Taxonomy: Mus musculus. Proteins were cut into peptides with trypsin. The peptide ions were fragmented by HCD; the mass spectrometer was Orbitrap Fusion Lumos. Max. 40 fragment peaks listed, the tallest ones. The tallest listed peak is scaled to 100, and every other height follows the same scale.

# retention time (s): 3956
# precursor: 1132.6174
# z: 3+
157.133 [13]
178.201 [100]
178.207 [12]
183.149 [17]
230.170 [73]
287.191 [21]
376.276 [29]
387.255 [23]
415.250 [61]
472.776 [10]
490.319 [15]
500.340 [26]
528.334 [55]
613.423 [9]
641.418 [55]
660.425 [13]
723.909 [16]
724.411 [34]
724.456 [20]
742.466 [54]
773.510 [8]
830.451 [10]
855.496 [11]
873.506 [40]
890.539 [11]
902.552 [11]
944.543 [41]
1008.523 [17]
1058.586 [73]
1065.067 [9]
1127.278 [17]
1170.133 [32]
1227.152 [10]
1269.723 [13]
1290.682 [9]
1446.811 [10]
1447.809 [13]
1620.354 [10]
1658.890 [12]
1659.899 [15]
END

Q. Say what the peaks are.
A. y1 +K[TMT6plex] = 376.276 | y2 +N = 490.319 | y4 +GL = 660.425 | y5 +L = 773.510 | y5++ = 387.255 | y6 +E = 902.552 | y11 = 1446.811 | y11++ = 723.909 | y13 +PD = 1658.890 | b1 +[TMT6plex]-G = 287.191 | b2 +Q = 415.250 | b3 +I = 528.334 | b4 +L = 641.418 | b5 +T = 742.466 | b6 +M = 873.506 | b7 +A = 944.543 | b8 +N = 1058.586 | b5-H2O = 724.456 | b6-H2O = 855.496 | a3 = 500.340 | a4 = 613.423 | tag ion = 230.170 | y11 isotope = 1447.809 | y13 isotope = 1659.899

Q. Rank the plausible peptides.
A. [TMT6plex]-GQILTMANPIIGNGGAPDTTARDELGLNK[TMT6plex]
Estimated confidence: 99%

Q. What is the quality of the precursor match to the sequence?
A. The m/z calculates to 1132.6168, so the error is +0.6 ppm.